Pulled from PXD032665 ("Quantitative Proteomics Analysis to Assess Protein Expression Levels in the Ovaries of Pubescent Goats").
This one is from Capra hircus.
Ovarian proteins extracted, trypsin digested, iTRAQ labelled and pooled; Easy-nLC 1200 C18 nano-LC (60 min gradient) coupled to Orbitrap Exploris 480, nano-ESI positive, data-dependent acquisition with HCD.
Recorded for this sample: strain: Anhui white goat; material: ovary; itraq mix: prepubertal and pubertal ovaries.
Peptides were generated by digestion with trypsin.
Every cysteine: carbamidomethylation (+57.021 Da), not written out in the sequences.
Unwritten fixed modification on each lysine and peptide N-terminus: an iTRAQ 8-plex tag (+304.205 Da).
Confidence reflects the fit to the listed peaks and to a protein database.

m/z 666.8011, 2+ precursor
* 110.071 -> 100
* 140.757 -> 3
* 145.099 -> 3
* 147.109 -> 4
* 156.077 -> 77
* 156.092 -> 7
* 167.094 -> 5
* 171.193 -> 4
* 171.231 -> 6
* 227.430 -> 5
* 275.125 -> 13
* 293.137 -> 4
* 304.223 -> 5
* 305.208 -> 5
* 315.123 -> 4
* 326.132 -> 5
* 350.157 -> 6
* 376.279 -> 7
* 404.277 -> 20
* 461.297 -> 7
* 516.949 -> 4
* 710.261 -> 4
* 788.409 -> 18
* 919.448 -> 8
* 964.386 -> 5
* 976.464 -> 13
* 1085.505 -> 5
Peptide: VGM(+15.99)EDMGHH 55%; alternatively VGMEDM(+15.99)GHH 40%
Same sequence; the site is what is uncertain.
Observed mass: 1331.588 Da
Assigned peaks for the first candidate: imm. H at 110.071 | y1 at 156.077 | b1 at 404.277 | b5-64 at 788.409 | y2-18 at 275.125 | b6-64 at 919.448 | b2 at 461.297 | a1 at 376.279 | y3 at 350.157 | y2 at 293.137